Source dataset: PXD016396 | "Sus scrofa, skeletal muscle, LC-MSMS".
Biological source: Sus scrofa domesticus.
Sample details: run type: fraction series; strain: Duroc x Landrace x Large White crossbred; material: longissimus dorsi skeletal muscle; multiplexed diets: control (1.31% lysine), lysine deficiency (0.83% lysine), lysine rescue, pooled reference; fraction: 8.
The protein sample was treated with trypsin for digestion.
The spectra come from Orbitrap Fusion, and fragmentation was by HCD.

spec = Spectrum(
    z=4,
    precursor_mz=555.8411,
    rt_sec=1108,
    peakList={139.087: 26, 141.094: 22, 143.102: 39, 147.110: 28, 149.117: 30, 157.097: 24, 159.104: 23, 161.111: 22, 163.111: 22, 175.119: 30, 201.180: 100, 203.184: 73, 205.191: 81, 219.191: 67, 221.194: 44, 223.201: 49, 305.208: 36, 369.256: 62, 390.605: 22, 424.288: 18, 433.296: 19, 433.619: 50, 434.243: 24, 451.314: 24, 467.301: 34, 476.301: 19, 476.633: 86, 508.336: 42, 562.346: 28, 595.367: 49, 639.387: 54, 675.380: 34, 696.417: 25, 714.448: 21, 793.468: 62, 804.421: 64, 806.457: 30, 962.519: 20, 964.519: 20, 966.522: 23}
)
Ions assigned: 451.31 = y1, 508.34 = y2, 595.37 = y3, 696.42 = y4, 793.47 = y5, 369.26 = b1 2+, 390.61 = b2 3+, 433.62 = b3 3+, 714.45 = b4 2+, 476.63 = b4 3+, 305.21 = cleaved tag
First choice: [iTRAQ8plex]-K[iTRAQ8plex]K[iTRAQ8plex]EEPTSGK[iTRAQ8plex]
Match confidence: almost certain
PTMs: an iTRAQ 8-plex tag on the N-terminus, an iTRAQ 8-plex tag on K1, an iTRAQ 8-plex tag on K2 and an iTRAQ 8-plex tag on K9
Formula: C70[13C]28H170N24[15N]4O28
Bond coverage: 8 of 8
Residues whose order the peaks leave open: none